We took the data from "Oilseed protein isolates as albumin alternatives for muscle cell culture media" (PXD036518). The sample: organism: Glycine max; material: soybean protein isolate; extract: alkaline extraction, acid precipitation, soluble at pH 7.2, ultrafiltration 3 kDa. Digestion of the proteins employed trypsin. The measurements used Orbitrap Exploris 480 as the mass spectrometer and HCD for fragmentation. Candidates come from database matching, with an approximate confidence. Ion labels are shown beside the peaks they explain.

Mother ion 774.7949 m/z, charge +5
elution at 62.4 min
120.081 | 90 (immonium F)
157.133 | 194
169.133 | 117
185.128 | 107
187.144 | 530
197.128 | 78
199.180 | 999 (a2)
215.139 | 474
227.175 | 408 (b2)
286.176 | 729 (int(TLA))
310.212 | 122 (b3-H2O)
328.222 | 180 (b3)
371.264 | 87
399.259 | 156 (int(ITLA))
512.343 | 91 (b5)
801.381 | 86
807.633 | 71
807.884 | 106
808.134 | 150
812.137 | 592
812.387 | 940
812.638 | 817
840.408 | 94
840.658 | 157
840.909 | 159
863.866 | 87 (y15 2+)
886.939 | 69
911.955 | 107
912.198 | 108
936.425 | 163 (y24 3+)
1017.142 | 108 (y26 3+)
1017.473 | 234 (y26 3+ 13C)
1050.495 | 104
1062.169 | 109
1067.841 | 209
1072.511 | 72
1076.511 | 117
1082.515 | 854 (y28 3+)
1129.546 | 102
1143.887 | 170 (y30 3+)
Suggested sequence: LITLAIPVNKPGRFESFFLSSTEAQQSYLQGFSR, carrying a calcium ion in place of two protons (+37.947 Da) at an undetermined site 0.40
Neutral mass: 3868.938 Da